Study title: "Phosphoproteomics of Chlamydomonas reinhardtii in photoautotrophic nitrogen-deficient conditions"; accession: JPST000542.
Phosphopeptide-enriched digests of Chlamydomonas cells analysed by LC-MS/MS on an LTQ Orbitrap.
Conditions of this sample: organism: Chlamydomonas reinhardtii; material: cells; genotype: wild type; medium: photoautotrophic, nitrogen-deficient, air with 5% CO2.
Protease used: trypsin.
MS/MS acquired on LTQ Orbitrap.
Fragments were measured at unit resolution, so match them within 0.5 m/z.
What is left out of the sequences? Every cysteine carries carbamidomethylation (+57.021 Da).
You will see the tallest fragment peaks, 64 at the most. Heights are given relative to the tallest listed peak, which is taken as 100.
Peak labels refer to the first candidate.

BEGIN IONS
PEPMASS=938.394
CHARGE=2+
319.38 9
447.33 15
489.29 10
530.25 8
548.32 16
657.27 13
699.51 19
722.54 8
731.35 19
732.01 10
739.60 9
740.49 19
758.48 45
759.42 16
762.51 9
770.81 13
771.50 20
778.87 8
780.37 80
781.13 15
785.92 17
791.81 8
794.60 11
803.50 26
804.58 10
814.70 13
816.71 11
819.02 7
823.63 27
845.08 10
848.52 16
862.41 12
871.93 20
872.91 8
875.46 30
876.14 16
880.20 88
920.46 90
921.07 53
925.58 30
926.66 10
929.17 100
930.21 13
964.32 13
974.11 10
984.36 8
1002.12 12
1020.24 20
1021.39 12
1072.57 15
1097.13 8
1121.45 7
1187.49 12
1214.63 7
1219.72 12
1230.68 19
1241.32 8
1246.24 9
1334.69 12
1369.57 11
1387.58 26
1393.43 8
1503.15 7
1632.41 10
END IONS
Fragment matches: 319.38 -> y3, 447.33 -> y4, 548.32 -> y5, 758.48 -> y7, 925.58 -> y8, 1072.57 -> y9, 1219.72 -> y10, 1334.69 -> y11, 732.01 -> y12(2+), 780.37 -> y13(2+), 657.27 -> b7, 740.49 -> y7-H2O, 1121.45 -> y10-H3PO4, 803.50 -> y15-H3PO4(2+), 1187.49 -> a11, 929.17 -> precursor-H2O(2+), 759.42 -> y7 M+1, 926.66 -> y8 M+1
Best candidate: GDGSPQDM[Oxidation]FS[Phospho]PLTQATK, probability 0.99
Chemical formula: C75H119N20O32PS; Calculated mass: 1874.7758 Da; Bond coverage: 10 of 16; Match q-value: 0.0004